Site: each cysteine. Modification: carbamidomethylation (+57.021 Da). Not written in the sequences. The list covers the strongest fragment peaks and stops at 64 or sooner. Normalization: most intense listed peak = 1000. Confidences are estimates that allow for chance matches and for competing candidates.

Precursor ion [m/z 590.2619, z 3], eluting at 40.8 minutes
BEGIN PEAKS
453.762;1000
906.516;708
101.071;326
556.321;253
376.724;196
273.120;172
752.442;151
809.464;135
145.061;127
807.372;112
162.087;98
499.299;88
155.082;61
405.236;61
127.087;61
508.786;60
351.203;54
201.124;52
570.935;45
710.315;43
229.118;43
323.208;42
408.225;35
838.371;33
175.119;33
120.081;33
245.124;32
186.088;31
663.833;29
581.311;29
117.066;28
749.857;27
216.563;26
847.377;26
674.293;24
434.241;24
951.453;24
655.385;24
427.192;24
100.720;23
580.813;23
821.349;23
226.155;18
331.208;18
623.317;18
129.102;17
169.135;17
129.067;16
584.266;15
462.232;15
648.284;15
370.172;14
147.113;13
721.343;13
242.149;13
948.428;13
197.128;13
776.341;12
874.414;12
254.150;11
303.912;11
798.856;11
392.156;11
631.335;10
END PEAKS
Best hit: ERMEQFTAQNEEEK [90%]
Theoretical neutral mass: 1767.7734 Da
Matched intensity: 10%
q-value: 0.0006
Source protein: Synaptopodin-2 (Synpo2, Q91YE8)
Protein positions: 493-506
Neutral mass: 1767.764 Da
Order not fixed by the main ion series: E1-Q5, N10-E13
Peak identities: 101.071 -> imm Q; 120.081 -> imm F; 847.377 -> y7; 674.293 -> b5; 129.102 -> y1-H2O; 584.266 -> parent-H2O+++; 648.284 -> y5; 147.113 -> y1; 948.428 -> y8; 776.341 -> y6
Likely co-fragmented peptide: SGQPGPVGPAGVR (2+, m/z 589.82): 145.061 -> b2; 175.119 -> y1; 273.120 -> b3; 331.208 -> y3; 370.172 -> b4; 427.192 -> b5; 499.299 -> y5; 556.321 -> y6; 623.317 -> b7; 655.385 -> y7; 752.442 -> y8; 809.464 -> y9; 906.516 -> y10

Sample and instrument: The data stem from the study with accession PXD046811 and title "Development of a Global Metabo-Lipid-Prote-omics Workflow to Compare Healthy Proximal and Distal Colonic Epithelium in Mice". Derived from Mus musculus. The digesting enzyme was trypsin. The mass spectrometer used was Q Exactive HF-X, with HCD as the fragmentation method.